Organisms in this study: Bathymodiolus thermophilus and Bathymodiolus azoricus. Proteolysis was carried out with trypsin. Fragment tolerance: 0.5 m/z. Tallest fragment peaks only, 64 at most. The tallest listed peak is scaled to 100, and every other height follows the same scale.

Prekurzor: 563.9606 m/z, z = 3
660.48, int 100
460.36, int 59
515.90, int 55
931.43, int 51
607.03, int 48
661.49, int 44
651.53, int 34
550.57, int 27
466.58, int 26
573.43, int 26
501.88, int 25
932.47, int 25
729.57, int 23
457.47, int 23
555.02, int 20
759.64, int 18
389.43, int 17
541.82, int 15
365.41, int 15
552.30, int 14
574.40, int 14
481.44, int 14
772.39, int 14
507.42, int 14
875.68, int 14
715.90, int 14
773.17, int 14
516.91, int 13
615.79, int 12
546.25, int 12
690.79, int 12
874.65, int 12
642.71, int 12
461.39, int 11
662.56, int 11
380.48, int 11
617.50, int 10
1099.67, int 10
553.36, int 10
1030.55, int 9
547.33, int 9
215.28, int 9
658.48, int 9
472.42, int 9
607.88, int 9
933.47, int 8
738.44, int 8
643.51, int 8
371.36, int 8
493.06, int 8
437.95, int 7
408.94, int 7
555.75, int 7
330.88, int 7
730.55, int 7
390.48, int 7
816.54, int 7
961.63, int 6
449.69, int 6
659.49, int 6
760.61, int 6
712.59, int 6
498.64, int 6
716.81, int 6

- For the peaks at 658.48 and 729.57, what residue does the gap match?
  The residue matching the gap of 71.09 is alanine (A), residue mass 71.04.

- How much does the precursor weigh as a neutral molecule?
  Taking the proton mass 1.00728 off the m/z and then multiplying by 3 gives 1688.860 Da.

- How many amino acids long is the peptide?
  A total of 16 residues.

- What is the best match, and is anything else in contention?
  ITNQSNASDVSIAEIK (99%)

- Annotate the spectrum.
  215.28: b2+; 330.88: y6++; 371.36: y3-H2O+; 380.48: y7++; 389.43: y3+; 408.94: b8++; 437.95: y8++; 457.47: b4+ or b9-H2O++; 460.36: y4+; 461.39: y4+ isotope; 466.58: b9++; 481.44: y9++; 515.90: b10++; 550.57: b11-H2O++; 573.43: y5+; 607.03: b12-H2O++; 615.79: b12++; 617.50: y12++; 651.53: b13++; 658.48: b6+; 660.48: y6+; 661.49: y6+ isotope; 712.59: b7-NH3+; 715.90: b14++; 729.57: b7+; 730.55: b7+ isotope; 738.44: y14++; 759.64: y7+; 760.61: y7+ isotope; 772.39: b15++; 816.54: b8+; 874.65: y8+; 931.43: b9+; 932.47: b9+ isotope; 961.63: y9+; 1030.55: b10+; 1099.67: b11-H2O+